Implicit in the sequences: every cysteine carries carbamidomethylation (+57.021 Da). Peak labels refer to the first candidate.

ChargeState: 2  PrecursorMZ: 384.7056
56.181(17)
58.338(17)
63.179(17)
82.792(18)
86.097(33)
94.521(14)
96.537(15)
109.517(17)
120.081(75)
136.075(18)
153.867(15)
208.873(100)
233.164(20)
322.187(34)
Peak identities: [(322.187, "b3"), (86.097, "L/I immonium")]
Match: HALEGNK [possible, 60%]
Observed mass: 767.397 Da

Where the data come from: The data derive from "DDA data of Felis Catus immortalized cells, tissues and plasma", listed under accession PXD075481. The biological material was derived from Felis catus. Sample conditions: material: brain tissue; health: healthy. Proteolysis: trypsin. Spectra were recorded on Q Exactive HF using HCD fragmentation.